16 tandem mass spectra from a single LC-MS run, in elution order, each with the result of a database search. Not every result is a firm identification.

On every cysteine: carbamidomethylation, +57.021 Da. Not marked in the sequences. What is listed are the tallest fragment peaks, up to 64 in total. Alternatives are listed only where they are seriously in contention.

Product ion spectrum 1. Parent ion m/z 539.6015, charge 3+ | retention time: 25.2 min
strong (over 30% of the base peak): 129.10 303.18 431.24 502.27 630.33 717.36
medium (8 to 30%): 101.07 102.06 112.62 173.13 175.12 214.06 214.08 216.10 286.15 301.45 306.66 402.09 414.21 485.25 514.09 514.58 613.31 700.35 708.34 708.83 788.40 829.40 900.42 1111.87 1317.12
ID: AKEELEEASQAQGAR (95%)
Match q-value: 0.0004
Fragment matches: 502.27 is y5; 431.24 is y4; 303.18 is y3; 630.33 is y6; 717.36 is y7; 102.06 is Imm-E; 175.12 is y1; 700.35 is b6; 829.40 is b7; 613.31 is y6-NH3; 900.42 is b8; 101.07 is Imm-Q; 788.40 is y8; 485.25 is y5-NH3; 414.21 is y4-NH3; 286.15 is y3-NH3

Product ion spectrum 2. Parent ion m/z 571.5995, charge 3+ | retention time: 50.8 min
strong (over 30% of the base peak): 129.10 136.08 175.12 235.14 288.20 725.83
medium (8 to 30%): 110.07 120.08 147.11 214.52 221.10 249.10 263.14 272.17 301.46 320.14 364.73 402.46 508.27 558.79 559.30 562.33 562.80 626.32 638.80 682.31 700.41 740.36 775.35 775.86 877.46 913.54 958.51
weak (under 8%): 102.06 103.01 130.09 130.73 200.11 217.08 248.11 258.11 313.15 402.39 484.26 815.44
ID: YVSSCSEQGTWRPR (99%)
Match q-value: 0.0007
Fragment matches: 725.83 is y12²⁺; 136.08 is Imm-Y; 235.14 is a2; 175.12 is y1; 272.17 is y2; 558.79 is y9²⁺; 682.31 is y11²⁺; 638.80 is y10²⁺; 263.14 is b2; 775.35 is y13²⁺; 258.11 is int EQ; 217.08 is int SE; 102.06 is Imm-E

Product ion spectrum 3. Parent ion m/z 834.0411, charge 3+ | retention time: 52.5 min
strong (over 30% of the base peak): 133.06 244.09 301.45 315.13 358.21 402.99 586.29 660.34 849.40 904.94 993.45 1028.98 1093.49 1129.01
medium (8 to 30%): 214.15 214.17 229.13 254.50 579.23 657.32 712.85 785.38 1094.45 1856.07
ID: DQAEACQQQQAAPVEADAREER (90%)
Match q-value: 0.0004
Fragment matches: 244.09 is b2; 1028.98 is y18²⁺; 1129.01 is y20²⁺; 586.29 is y10²⁺; 1093.49 is y19²⁺; 993.45 is y17²⁺; 849.40 is y15²⁺; 315.13 is b3; 660.34 is y5; 904.94 is y16-NH3²⁺; 785.38 is y14²⁺; 712.85 is y13-NH3²⁺; 657.32 is y12²⁺

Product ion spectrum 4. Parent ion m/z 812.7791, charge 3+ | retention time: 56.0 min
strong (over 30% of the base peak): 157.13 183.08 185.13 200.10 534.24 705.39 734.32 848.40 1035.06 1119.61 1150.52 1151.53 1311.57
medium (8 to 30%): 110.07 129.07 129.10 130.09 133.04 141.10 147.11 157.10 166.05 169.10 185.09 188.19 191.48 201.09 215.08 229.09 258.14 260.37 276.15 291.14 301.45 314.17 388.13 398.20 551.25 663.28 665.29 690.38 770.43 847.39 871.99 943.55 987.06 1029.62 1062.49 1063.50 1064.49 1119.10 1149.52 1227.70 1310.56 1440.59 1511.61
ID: AQPAPSAAATQSKPTPVKPNYALK (90%)
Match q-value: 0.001
Fragment matches: 200.10 is b2; 1119.61 is y22²⁺ isotope; 1035.06 is y20²⁺; 183.08 is b2-NH3; 705.39 is y6; 1064.49 is b12-NH3; 1227.70 is y11; 1063.50 is b12-H2O; 147.11 is y1; 129.10 is y1-H2O; 1119.10 is y22²⁺; 1029.62 is y9; 871.99 is y16²⁺; 398.20 is int PSAAA; 130.09 is y1-NH3
Further peaks fit a co-eluting peptide: IAECSSQLAEEEEK (2+), giving 185.13 is b2; 276.15 is y2; 314.17 is b3; 534.24 is y4; 663.28 is y5; 1062.49 is y9; 1149.52 is y10

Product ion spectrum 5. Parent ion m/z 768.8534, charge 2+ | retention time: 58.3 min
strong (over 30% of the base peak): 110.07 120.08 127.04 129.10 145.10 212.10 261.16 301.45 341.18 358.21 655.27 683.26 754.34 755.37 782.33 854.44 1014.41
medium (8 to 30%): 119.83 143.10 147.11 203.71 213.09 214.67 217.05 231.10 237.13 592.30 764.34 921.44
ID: ASEEEHVYSFPNK (99%)
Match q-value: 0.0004
Fragment matches: 358.21 is y3; 683.26 is b6; 129.10 is y1-H2O; 782.33 is b7; 120.08 is Imm-F; 261.16 is y2; 1014.41 is b9-H2O; 110.07 is Imm-H; 655.27 is a6; 212.10 is int PN; 755.37 is y6; 341.18 is y3-NH3; 854.44 is y7; 592.30 is y5; 147.11 is y1; 237.13 is int HV

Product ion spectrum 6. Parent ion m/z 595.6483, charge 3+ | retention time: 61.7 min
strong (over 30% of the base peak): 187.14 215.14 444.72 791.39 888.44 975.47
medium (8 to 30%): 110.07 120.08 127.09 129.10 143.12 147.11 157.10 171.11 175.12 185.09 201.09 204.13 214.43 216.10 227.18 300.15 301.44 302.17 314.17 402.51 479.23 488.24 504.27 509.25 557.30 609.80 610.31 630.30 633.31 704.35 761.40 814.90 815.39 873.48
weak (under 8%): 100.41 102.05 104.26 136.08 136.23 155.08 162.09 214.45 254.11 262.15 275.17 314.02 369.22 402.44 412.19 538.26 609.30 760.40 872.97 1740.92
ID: VAELLLEHDAHPNAAGK (99%)
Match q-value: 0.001
Fragment matches: 557.30 is y6; 171.11 is b2; 129.10 is y1-H2O; 143.12 is a2; 110.07 is Imm-H; 509.25 is y10²⁺; 204.13 is y2; 630.30 is y12²⁺; 300.15 is b3; 147.11 is y1; 314.17 is int AEL; 102.05 is Imm-E; 275.17 is y3

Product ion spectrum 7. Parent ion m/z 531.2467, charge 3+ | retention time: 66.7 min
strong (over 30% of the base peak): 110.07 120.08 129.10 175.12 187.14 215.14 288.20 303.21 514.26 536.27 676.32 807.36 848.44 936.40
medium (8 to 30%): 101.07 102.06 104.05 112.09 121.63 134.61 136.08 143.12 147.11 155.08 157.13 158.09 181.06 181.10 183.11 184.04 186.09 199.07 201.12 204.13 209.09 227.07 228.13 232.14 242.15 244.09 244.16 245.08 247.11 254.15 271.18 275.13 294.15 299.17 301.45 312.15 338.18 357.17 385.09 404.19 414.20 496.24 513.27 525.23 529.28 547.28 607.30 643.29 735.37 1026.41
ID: EDINAIEMEEDKR (99%)
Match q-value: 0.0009
Fragment matches: 175.12 is y1; 936.40 is y7; 303.21 is y2; 676.32 is y5; 807.36 is y6; 158.09 is y1-NH3; 102.06 is a1; 547.28 is y4; 227.07 is b2-H2O; 299.17 is int INA; 525.23 is parent-H2O³⁺; 245.08 is b2; 529.28 is y4-H2O; 414.20 is int DINA; 104.05 is Imm-M; 404.19 is y6²⁺; 112.09 is Imm-R-NH3
Further peaks fit a co-eluting peptide: TIIQAPYEK (2+), giving 147.11 is y1; 215.14 is b2; 536.27 is y4; 607.30 is y5; 735.37 is y6; 848.44 is y7

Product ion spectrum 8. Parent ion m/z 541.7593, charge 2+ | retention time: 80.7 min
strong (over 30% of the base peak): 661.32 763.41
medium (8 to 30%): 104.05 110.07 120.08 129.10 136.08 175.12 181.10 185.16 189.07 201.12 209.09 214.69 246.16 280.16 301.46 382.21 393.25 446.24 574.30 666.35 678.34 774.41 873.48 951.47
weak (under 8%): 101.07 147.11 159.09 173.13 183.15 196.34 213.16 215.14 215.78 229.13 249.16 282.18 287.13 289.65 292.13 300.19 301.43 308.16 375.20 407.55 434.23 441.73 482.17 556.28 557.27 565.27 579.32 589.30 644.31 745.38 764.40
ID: MGMPSGLAYR (98%)
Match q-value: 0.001
Fragment matches: 763.41 is y7; 136.08 is Imm-Y; 175.12 is y1; 104.05 is Imm-M; 666.35 is y6; 189.07 is b2; 951.47 is y9; 382.21 is y7²⁺; 579.32 is y5; 589.30 is int PSGLAY

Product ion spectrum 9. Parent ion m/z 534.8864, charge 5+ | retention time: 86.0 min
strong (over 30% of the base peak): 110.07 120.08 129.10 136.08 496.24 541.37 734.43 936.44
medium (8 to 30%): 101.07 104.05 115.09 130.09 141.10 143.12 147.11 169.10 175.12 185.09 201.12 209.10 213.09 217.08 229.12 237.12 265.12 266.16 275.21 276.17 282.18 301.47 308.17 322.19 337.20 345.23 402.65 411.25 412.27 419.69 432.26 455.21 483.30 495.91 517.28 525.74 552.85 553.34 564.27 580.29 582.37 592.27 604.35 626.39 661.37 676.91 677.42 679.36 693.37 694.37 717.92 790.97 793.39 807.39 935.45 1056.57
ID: APDELHYTYLDTFGRPVIVAHKK (99%)
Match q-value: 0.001
Fragment matches: 136.08 is Imm-Y; 110.07 is Imm-H; 120.08 is Imm-F; 129.10 is y1-H2O; 734.43 is y13²⁺; 626.39 is y11²⁺; 676.91 is y12²⁺; 552.85 is y10²⁺; 483.30 is y4; 169.10 is b2; 582.37 is y5; 592.27 is int PDELH; 141.10 is a2; 275.21 is y2; 790.97 is y14²⁺; 308.17 is int VAH; 130.09 is y1-NH3; 147.11 is y1; 455.21 is b8-H2O²⁺; 412.27 is y3; 337.20 is int AHK

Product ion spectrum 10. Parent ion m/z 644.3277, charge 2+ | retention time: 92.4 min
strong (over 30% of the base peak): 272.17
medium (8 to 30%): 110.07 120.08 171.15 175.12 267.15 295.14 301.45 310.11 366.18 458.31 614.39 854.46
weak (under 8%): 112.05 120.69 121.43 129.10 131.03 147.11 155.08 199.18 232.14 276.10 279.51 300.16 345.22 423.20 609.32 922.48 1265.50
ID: FFALDLHGDPR (90%)
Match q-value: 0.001
Fragment matches: 272.17 is y2; 175.12 is y1; 120.08 is Imm-F; 110.07 is Imm-H; 267.15 is a2; 310.11 is int HGD; 295.14 is b2; 366.18 is b3; 423.20 is int DLHG; 922.48 is y8; 300.16 is int ALD

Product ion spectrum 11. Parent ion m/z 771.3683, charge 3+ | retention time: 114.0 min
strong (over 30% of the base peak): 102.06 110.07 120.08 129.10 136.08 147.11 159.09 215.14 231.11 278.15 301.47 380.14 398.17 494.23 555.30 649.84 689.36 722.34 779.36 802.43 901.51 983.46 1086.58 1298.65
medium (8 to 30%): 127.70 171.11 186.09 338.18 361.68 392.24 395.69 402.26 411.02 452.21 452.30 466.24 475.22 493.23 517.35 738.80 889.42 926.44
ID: KQDAELEEVTWGFGPASEYR (90%)
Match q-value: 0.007
Fragment matches: 380.14 is int SEY; 120.08 is b2-H2O²⁺; 983.46 is y9; 136.08 is Imm-Y; 159.09 is Imm-W; 779.36 is y7; 722.34 is y6; 102.06 is Imm-E; 926.44 is y8; 361.68 is y6²⁺; 338.18 is y2

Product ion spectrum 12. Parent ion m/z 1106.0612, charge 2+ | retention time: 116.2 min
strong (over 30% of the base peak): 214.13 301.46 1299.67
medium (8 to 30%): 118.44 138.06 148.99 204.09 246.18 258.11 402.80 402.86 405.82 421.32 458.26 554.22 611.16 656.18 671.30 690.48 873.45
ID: AEGGGAEVQLPSLEGGLSTPDVK (90%)
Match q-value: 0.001
Fragment matches: 1299.67 is y13; 458.26 is y4; 671.30 is b8; 554.22 is b7-H2O; 246.18 is y2; 258.11 is b3

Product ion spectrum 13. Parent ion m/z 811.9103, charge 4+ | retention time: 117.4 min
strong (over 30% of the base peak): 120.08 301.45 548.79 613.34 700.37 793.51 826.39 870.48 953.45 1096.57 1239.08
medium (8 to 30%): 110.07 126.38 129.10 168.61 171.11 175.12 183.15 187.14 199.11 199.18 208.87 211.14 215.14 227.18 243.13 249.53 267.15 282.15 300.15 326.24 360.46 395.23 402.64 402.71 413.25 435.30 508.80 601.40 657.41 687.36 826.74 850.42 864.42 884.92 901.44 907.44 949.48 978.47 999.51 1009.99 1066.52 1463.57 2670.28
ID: LPTTLELGQCIIHAENDDKPEGLSPNLNR (99%)
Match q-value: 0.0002
Fragment matches: 1096.57 is y10; 953.45 is y17²⁺; 870.48 is y8; 700.37 is y6; 613.34 is y5; 548.79 is y10²⁺; 826.39 is y22³⁺; 1239.08 is y22²⁺; 110.07 is Imm-H; 211.14 is b2; 884.92 is y16²⁺; 199.11 is int PT; 175.12 is y1; 999.51 is y9; 1009.99 is y18²⁺; 183.15 is a2; 413.25 is b4; 978.47 is y26³⁺; 300.15 is int PTT; 282.15 is int PTT-H2O; 171.11 is int LG; 243.13 is int LE; 395.23 is b4-H2O; 1066.52 is y19²⁺; 215.14 is int TL; 227.18 is int II; 187.14 is int TL-CO; 199.18 is int II-CO

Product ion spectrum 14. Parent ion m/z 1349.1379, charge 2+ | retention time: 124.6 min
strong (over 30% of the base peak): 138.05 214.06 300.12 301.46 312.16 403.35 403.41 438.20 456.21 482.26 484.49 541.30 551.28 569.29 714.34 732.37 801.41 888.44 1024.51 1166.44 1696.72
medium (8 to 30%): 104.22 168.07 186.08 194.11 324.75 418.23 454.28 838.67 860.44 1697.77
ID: SPDVGLYGVIPECGQTYQSDLAEAK (90%)
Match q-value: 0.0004
Fragment matches: 888.44 is b9; 1696.72 is y15; 569.29 is b6; 300.12 is b3; 551.28 is b6-H2O; 541.30 is a6; 714.34 is b7-H2O; 312.16 is int PDV; 438.20 is b5-H2O; 456.21 is b5; 732.37 is b7; 1024.51 is y9; 418.23 is y4; 860.44 is a9

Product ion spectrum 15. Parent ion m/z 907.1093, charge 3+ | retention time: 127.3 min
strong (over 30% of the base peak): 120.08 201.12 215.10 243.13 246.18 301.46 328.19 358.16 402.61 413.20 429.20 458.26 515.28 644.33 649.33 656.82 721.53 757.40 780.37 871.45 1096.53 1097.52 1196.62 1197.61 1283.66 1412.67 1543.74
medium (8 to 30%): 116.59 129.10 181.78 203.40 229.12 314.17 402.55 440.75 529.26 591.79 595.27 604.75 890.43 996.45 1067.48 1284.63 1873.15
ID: VDLEAPSLDVHMESPDINIEGPDVK (99%)
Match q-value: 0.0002
Fragment matches: 515.28 is y5; 215.10 is b2; 1096.53 is y20²⁺; 243.13 is int LE; 246.18 is y2; 358.16 is int DLE; 328.19 is b3; 644.33 is y6; 1283.66 is y12; 871.45 is y8; 458.26 is y4; 1196.62 is y11; 201.12 is int SL; 413.20 is int PSLD; 1412.67 is y13; 1543.74 is y14; 649.33 is int PSLDVH; 757.40 is y7; 429.20 is int DLEA; 129.10 is y1-H2O; 890.43 is y16²⁺; 229.12 is int DL; 314.17 is int LEA

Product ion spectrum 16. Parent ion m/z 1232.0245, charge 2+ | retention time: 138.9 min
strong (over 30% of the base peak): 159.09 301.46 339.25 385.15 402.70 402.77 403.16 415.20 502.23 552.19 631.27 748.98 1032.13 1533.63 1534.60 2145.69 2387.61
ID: DTWVELWPDGDVCQDEENQK (60%)
Fragment matches: 159.09 is Imm-W; 403.16 is b3; 385.15 is b3-H2O; 502.23 is b4; 1533.63 is y13; 631.27 is b5

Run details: Species: Sus scrofa domesticus. enzyme=trypsin. Acquired on Q Exactive HF with HCD.